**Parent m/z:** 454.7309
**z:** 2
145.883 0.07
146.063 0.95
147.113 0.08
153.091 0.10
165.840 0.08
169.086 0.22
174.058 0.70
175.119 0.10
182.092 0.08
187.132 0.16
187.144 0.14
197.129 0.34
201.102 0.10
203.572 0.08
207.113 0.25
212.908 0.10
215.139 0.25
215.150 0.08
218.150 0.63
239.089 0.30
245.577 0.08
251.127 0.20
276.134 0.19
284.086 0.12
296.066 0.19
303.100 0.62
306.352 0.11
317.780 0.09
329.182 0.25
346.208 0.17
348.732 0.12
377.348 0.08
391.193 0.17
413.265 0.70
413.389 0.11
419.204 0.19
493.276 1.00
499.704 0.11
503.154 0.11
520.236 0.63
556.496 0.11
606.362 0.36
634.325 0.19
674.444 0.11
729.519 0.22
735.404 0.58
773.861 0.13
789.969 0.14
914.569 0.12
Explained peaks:
a1+ 146.063
y1+ 147.113
b1+ 174.058
y2+ 218.150
internal FQ 276.134
b2+ 303.100
y3-NH3+ 329.182
y3+ 346.208
y4+ 493.276
y5+ 606.362
y6+ 735.404
Best match: (+42.01)-MELFQAK [99%]
Molecular formula: C41H65N9O12S
Theoretical neutral mass: 907.4473 Da
Precursor mass error: -0.1 ppm
Cleavages seen: 6 of 6
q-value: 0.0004
Protein's organism: Mus musculus
Stretches of unproven order: none

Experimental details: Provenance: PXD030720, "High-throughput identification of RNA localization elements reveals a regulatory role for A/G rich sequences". Origin (species): Mus musculus. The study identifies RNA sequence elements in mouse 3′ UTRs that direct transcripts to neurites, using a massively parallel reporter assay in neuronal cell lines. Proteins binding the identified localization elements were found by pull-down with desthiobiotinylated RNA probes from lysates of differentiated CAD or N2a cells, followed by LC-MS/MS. Proteins were proteolysed with trypsin. Measured on Q Exactive HF. These are deconvoluted peaks, so an ion of higher charge, the precursor included, can appear at its 1+ m/z.